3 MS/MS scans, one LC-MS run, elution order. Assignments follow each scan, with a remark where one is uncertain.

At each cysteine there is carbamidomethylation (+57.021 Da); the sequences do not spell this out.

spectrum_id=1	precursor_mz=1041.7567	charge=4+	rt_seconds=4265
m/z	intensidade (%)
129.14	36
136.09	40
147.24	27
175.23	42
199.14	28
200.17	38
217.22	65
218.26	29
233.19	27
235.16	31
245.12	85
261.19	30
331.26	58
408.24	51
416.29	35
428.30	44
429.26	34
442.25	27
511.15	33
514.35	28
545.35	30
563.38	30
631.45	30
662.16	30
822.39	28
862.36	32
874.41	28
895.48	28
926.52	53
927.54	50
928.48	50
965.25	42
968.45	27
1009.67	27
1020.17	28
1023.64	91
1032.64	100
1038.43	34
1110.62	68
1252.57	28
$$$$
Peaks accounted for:
* 129.14 = y1-H2O
* 136.09 = imm Y
* 147.24 = y1
* 233.19 = a2
* 261.19 = b2
* 416.29 = y3
* 545.35 = y4
* 822.39 = b9
* 895.48 = y16++ or y24+++
* 968.45 = y8
* 1038.43 = b11
* 1110.62 = y20++
* 1252.57 = y11
Candidate: YPTAGSSSASEAQPFYVNSPYGITLAHN(deam)GNLTNAHELRK
Estimated confidence: likely
Close rivals: none close

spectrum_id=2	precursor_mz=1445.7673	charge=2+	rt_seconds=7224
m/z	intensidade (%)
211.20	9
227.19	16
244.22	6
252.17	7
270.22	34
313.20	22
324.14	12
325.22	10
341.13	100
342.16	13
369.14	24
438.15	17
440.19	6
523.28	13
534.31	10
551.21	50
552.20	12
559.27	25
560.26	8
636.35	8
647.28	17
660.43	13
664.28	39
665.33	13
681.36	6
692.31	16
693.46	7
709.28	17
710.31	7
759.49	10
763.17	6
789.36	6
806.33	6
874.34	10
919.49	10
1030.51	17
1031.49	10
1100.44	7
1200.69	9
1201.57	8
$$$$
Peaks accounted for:
* 252.17 = b2-H2O
* 270.22 = b2
* 341.13 = a3
* 369.14 = b3
* 438.15 = a4
* 559.27 = y5
* 560.26 = y5 iso1
* 660.43 = y6
* 681.36 = a6
* 692.31 = b6-NH3
* 693.46 = b6-NH3 iso1
* 709.28 = b6
* 710.31 = b6 iso1
* 759.49 = y7
* 789.36 = b7-NH3
* 806.33 = b7
* 874.34 = y8
* 919.49 = b8
* 1030.51 = y10
* 1031.49 = y10 iso1
* 1200.69 = y12
* 1201.57 = y12 iso1
Candidate: (ac)-LNVPENPIIPFIEGDGIGVDVTPAMLK
Estimated confidence: possible
Close rivals: none close

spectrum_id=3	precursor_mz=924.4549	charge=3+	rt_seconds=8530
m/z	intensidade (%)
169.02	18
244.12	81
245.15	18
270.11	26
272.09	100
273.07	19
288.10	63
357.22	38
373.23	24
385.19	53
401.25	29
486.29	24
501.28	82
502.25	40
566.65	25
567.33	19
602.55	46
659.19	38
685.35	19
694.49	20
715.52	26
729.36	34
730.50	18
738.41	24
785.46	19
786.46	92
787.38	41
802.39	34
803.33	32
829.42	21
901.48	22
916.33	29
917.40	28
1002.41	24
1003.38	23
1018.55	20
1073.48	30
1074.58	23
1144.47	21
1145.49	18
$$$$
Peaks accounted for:
* 244.12 = a2
* 272.09 = b2
* 357.22 = a3
* 385.19 = b3
* 486.29 = b4
* 501.28 = y4
* 659.19 = b13++
* 685.35 = b7
* 715.52 = b14++
* 729.36 = y6
* 730.50 = y6 iso1
* 786.46 = y7
* 787.38 = y7 iso1
* 901.48 = y8
* 1002.41 = y9
* 1073.48 = y10
* 1074.58 = y10 iso1
* 1144.47 = y11
* 1145.49 = y11 iso1
Candidate: (+26)-NMITGAAQM(ox)DGAILVVAATDGPMPQTR
Estimated confidence: unlikely
Close rivals: (+26)-NM(ox)ITGAAQMDGAILVVAATDGPMPQTR [unlikely]

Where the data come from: organism=Salmonella phage SPN3US. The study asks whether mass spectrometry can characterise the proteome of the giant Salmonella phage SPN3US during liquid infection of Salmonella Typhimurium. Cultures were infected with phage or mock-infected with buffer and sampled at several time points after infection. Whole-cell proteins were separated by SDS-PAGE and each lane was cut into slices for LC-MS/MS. Conditions of this sample: material: cells; medium: M9CA medium with glucose. Protein cleavage by trypsin. The instrument used was Orbitrap Fusion Lumos. Expect fragment mass errors of up to 0.5 m/z.